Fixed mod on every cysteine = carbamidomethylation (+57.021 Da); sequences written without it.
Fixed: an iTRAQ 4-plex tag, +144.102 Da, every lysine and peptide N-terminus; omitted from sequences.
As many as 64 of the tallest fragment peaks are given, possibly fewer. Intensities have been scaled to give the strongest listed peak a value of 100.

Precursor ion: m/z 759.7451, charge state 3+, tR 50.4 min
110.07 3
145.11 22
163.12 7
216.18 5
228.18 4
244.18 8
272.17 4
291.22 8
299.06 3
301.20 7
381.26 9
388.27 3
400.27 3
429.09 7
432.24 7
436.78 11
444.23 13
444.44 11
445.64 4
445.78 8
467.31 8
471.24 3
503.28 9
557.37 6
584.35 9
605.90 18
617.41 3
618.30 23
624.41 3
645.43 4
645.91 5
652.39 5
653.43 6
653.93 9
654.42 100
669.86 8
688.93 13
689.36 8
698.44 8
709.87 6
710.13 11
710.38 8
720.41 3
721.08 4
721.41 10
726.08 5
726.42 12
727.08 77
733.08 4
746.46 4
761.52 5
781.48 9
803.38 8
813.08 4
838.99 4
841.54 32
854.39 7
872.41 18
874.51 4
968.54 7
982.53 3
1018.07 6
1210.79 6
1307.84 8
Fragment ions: 272.17 (y2 +PR), 841.54 (y6), 557.37 (y7++ +K), 1210.79 (y8 +P), 605.90 (y8++), 1307.84 (y9 +P), 654.42 (y9++), 244.18 (b1 +V), 301.20 (b2 +G), 432.24 (b3 +M), 503.28 (b4 +A), 618.30 (b5 +D), 803.38 (b7 +AN), 645.43 (y9-H2O++), 645.91 (y9-NH3++), 688.93 (y10-H3PO4++), 781.48 (y12-H3PO4++), 838.99 (y13-H3PO4++), 874.51 (y14-H3PO4++), 968.54 (y16-H3PO4++), 872.41 (b8-H3PO4), 669.86 (b11-H3PO4++), 216.18 (a1), 727.08 (prec-H3PO4+++), 467.31 (internal PPK), 145.11 (intact tag)
Suggested sequence: VGMADANS(ph)PPKPLSKPR
Confidence: confident
Molecular formula: C88[13C]9H166N26[15N]3O29PS; Explained intensity: 63%; Protein: DNA (cytosine-5)-methyltransferase 1 (DNMT1, P26358); Taxon: Homo sapiens; Neutral mass: 2276.213 Da; Order not shown by the fragments: A6-N7, P12-K15, P16-R17

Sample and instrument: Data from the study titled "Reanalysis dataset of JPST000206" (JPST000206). This sample is of Homo sapiens origin. Conditions of this sample: strain: HCT116; material: cells; extract: IMAC phosphopeptide enrichment; itraq mix: metastatic clone (116, 117) and non-metastatic parent clone (114, 115). Protein digestion was performed with trypsin. MS instrument: LTQ Orbitrap Velos.